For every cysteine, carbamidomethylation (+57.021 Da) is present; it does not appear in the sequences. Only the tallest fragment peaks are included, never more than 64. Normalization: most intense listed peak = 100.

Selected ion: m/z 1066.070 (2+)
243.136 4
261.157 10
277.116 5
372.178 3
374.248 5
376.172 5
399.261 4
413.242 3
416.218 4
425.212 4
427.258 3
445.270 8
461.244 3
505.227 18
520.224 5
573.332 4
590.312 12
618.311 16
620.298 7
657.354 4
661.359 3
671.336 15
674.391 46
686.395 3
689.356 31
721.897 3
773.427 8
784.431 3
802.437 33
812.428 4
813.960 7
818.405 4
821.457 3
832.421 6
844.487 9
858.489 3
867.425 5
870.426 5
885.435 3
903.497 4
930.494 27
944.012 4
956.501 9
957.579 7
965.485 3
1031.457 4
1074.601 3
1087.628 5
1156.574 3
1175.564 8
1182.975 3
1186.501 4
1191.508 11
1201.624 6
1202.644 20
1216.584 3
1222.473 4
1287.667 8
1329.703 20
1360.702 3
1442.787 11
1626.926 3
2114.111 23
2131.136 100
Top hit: EVFEIALQN[+0.9840]EIAVTQAINK
Match confidence: 0.95
Mods: deamidation on N9
Share of listed intensity explained: 66%
Measured neutral mass: 2130.125 Da
Ions assigned:
243.136 4 EI internal
261.157 10 y(2)
277.116 5 ?
372.178 3 ?
374.248 5 ?
376.172 5 ?
399.261 4 ?
413.242 3 EIAV internal
416.218 4 ?
425.212 4 ?
427.258 3 EIAL internal
445.270 8 y(4)
461.244 3 ?
505.227 18 b(4)
520.224 5 ?
573.332 4 y(5)
590.312 12 ?
618.311 16 b(5)
620.298 7 ?
657.354 4 y(6)-NH3
661.359 3 a(6)
671.336 15 b(6)-H2O
674.391 46 y(6)
686.395 3 ?
689.356 31 b(6)
721.897 3 y(13) 2+
773.427 8 ?
784.431 3 b(7)-H2O
802.437 33 b(7)
812.428 4 ?
813.960 7 y(15) 2+
818.405 4 ?
821.457 3 ?
832.421 6 ?
844.487 9 y(8)
858.489 3 ?
867.425 5 ?
870.426 5 ?
885.435 3 ?
903.497 4 ?
930.494 27 b(8)
944.012 4 ?
956.501 9 ?
957.579 7 y(9)
965.485 3 ?
1031.457 4 ?
1074.601 3 ?
1087.628 5 ?
1156.574 3 b(10)-H2O
1175.564 8 ?
1182.975 3 ?
1186.501 4 ?
1191.508 11 ?
1201.624 6 y(11)
1202.644 20 ?
1216.584 3 ?
1222.473 4 ?
1287.667 8 b(11)
1329.703 20 y(12)
1360.702 3 ?
1442.787 11 y(13)
1626.926 3 y(15)
2114.111 23 ?
2131.136 100 precursor

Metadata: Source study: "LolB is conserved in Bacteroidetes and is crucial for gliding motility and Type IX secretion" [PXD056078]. This sample is of Flavobacterium johnsoniae origin. For digestion, trypsin was used. Run on timsTOF Pro.